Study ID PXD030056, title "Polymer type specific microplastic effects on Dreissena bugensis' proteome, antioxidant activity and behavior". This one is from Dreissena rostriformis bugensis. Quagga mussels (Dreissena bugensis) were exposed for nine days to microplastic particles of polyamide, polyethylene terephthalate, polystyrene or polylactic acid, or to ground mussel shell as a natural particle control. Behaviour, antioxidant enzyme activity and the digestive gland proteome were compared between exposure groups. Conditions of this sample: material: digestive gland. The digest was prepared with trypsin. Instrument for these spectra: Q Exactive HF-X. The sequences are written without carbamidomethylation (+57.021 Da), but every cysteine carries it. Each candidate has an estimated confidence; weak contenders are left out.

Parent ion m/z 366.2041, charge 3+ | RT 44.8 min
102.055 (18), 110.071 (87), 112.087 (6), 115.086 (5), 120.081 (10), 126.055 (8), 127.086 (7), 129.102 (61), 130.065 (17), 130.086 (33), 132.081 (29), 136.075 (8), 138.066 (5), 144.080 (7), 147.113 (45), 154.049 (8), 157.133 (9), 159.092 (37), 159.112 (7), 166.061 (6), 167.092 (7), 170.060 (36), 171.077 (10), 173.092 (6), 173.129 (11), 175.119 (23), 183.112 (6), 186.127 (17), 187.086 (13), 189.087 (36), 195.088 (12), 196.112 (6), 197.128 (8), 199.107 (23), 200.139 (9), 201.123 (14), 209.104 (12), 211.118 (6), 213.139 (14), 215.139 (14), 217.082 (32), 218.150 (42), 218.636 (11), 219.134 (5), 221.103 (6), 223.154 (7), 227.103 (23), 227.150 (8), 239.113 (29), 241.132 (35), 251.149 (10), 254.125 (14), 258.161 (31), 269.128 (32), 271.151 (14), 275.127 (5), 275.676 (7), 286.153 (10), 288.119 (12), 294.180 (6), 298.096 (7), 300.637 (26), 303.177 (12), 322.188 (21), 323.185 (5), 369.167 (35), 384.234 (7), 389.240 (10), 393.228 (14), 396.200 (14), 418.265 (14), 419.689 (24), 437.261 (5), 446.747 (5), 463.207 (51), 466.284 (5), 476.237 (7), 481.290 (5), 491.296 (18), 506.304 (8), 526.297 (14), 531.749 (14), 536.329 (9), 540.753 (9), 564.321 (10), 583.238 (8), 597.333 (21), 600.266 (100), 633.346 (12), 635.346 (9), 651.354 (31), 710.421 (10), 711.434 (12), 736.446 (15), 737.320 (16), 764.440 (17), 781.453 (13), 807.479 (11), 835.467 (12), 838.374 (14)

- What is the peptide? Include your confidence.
  VSEALAHIEK, probability 99%

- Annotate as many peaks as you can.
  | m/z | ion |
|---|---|
| 102.055 | Imm-E |
| 110.071 | Imm-H |
| 129.102 | y1-H2O |
| 130.086 | y1-NH3 |
| 147.113 | y1 |
| 159.112 | a2 |
| 389.240 | y3 |
| 446.747 | y8-H2O^2+ |
| 526.297 | y4 |
| 597.333 | y5 |
| 710.421 | y6 |
| 781.453 | y7 |
Another precursor seems to contribute: WVPEITHHCQR (4+), giving y1 175.119, b2 286.153, y2 303.177, y3 463.207, y4 600.266, y5 737.320, y6 838.374